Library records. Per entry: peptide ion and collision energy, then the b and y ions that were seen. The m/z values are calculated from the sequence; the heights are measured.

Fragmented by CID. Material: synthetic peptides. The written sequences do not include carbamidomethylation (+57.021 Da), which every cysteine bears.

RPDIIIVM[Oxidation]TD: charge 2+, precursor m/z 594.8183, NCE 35
[235.09,23%] = y2
[254.16,5%] = b2
[354.72,1%] = b6++
[369.19,8%] = b3
[382.13,39%] = y3
[404.26,5%] = b7++
[477.78,36%] = b8++
[481.20,49%] = y4
[482.27,41%] = b4
[528.30,88%] = b9++
[707.36,7%] = y6
[708.44,81%] = b6
[807.51,100%] = b7
[935.48,2%] = y8
[954.54,74%] = b8

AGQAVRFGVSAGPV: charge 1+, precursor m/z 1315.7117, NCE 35
[427.23,10%] = b5
[430.23,10%] = y5
[529.30,8%] = y6
[583.33,94%] = b6
[586.32,15%] = y7
[730.40,26%] = b7
[733.39,24%] = y8
[787.42,19%] = b8
[886.49,39%] = b9
[889.49,38%] = y9
[973.52,50%] = b10
[988.56,49%] = y10
[1044.56,71%] = b11
[1059.59,55%] = y11
[1101.58,100%] = b12
[1187.65,55%] = y12
[1198.63,94%] = b13
[1244.67,20%] = y13

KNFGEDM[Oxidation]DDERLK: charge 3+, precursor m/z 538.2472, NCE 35
[208.65,1%] = y3++
[273.17,5%] = y4++
[330.69,8%] = y5++
[388.20,2%] = y6++
[390.21,1%] = b3
[416.30,3%] = y3
[461.72,21%] = y7++
[519.23,7%] = y8++
[545.34,4%] = y4
[576.28,3%] = b5
[612.26,7%] = y10++
[660.37,5%] = y5
[677.27,4%] = b11++
[685.80,30%] = y11++
[691.30,9%] = b6
[733.81,19%] = b12++
[742.82,100%] = y12++
[775.39,4%] = y6
[838.34,1%] = b7
[922.43,2%] = y7
[953.37,2%] = b8
[1068.39,2%] = b9

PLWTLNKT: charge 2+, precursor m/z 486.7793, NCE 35
[211.14,33%] = b2
[248.16,4%] = y2
[362.20,9%] = y3
[381.71,2%] = y6++
[397.22,17%] = b3
[427.25,8%] = b7++
[475.29,8%] = y4
[498.27,10%] = b4
[576.34,26%] = y5
[611.36,9%] = b5
[725.40,14%] = b6
[762.41,100%] = y6
[853.49,14%] = b7
[875.50,10%] = y7

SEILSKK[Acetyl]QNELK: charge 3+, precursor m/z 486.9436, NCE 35
[217.08,14%] = b2
[260.20,1%] = y2
[330.17,6%] = b3
[414.74,3%] = b7++
[443.25,2%] = b4
[465.27,3%] = y7++
[508.79,15%] = y8++
[565.33,24%] = y9++
[600.32,2%] = b10++
[621.87,100%] = y10++
[686.40,1%] = y11++

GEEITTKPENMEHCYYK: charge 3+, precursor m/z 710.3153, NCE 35
[316.11,9%] = b3
[385.67,2%] = y5++
[429.20,3%] = b4
[473.24,1%] = y3
[530.25,3%] = b5
[550.27,1%] = b10++
[572.73,6%] = y8++
[631.29,2%] = b6
[633.27,5%] = y4
[637.25,2%] = y9++
[680.31,3%] = b12++
[685.78,23%] = y10++
[748.84,3%] = b13++
[749.83,14%] = y11++
[759.39,2%] = b7
[770.33,11%] = y5
[800.35,29%] = y12++
[828.85,2%] = b14++
[850.87,100%] = y13++
[856.44,1%] = b8
[899.37,6%] = y6
[907.42,50%] = y14++
[910.38,4%] = b15++
[971.94,42%] = y15++
[985.48,3%] = b9
[991.92,6%] = b16++
[1030.41,1%] = y7
[1144.46,2%] = y8
[1370.55,7%] = y10

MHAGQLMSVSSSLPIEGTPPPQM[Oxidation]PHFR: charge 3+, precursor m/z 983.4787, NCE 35
[322.19,2%] = y2
[340.14,6%] = b3
[385.18,1%] = b7++
[397.17,4%] = b4
[428.69,5%] = b8++
[459.25,2%] = y3
[464.73,7%] = y7++
[478.23,2%] = b9++
[513.25,18%] = y8++
[521.74,2%] = b10++
[525.22,7%] = b5
[556.30,15%] = y4
[561.78,54%] = y9++
[565.26,2%] = b11++
[612.30,8%] = y10++
[638.31,12%] = b6
[640.81,7%] = y11++
[665.32,2%] = b13++
[703.33,6%] = y5
[705.34,7%] = y12++
[713.84,10%] = b14++
[761.88,5%] = y13++
[769.35,16%] = b7
[770.39,8%] = b15++
[810.40,30%] = y14++
[831.39,4%] = y6
[834.91,7%] = b16++
[856.38,9%] = b8
[863.42,9%] = b17++
[866.95,7%] = y15++
[910.46,10%] = y16++
[913.94,12%] = b18++
[928.45,16%] = y7
[953.98,15%] = y17++
[955.45,19%] = b9
[962.47,48%] = b19++
[997.49,10%] = y18++
[1025.50,24%] = y8
[1042.48,4%] = b10
[1047.03,3%] = y19++
[1059.52,16%] = b21++
[1090.54,17%] = y20++
[1122.55,100%] = y9
[1123.55,79%] = b22++
[1129.51,5%] = b11
[1156.06,13%] = y21++
[1197.07,10%] = b23++
[1212.61,19%] = y22++
[1216.54,4%] = b12
[1223.60,6%] = y10
[1245.59,4%] = b24++
[1276.64,7%] = y23++
[1280.62,9%] = y11
[1305.15,22%] = y24++
[1329.63,25%] = b13
[1340.66,48%] = y25++
[1409.19,5%] = y26++
[1409.66,11%] = y12
[1426.68,2%] = b14
[1522.75,3%] = y13
[1539.77,8%] = b15
[1619.80,6%] = y14
[1668.81,1%] = b16
[1826.88,19%] = b18

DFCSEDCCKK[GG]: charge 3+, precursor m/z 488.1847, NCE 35
[263.10,9%] = b2
[355.16,4%] = y4++
[412.67,4%] = y5++
[423.13,6%] = b3
[477.19,5%] = y6++
[520.71,38%] = y7++
[549.28,2%] = y3
[600.73,100%] = y8++
[601.70,11%] = b9++
[674.26,5%] = y9++
[709.31,1%] = y4
[824.34,3%] = y5